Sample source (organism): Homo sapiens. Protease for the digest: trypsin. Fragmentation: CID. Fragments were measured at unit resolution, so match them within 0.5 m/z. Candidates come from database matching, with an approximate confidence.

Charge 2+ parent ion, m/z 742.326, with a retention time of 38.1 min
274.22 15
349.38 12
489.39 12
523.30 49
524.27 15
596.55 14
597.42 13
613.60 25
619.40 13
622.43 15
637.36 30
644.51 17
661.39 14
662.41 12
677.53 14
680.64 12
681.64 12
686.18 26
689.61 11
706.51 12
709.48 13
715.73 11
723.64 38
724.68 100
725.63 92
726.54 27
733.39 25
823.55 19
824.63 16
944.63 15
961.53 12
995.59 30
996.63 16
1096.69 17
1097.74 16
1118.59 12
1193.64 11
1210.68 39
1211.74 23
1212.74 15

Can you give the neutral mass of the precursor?
1482.637 Da, from (m/z − 1.00728) × 2.

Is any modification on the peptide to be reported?
Modified: yes (carbamidomethylation on C2 and propionamide on C10).

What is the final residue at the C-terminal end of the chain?
Lysine (K).

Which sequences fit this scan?
LC[+57.0215]NTGDNSVC[+71.0371]TTK
Estimated confidence: high
Alternatives: none close

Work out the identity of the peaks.
349.38 is y_3 | 523.30 is y_4 | 622.43 is y_5 | 709.48 is y_6 | 823.55 is y_7 | 995.59 is y_9 | 1096.69 is y_10 | 1210.68 is y_11 | 686.18 is y_12++ | 274.22 is b_2 | 489.39 is b_4 | 661.39 is b_6 | 961.53 is b_9 | 1193.64 is y_11-NH3 | 1118.59 is b_10-NH3 | 733.39 is prec-H2O++ | 524.27 is y_4 M+1 | 996.63 is y_9 M+1 | 1211.74 is y_11 M+1

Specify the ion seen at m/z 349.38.
The ion y_3 gives the peak at m/z 349.38; it corresponds to the last 3 residues (TTK), charge 1+.

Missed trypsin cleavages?
Zero.

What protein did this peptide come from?
Plasma kallikrein (KLKB1, P03952), residues 374 to 386.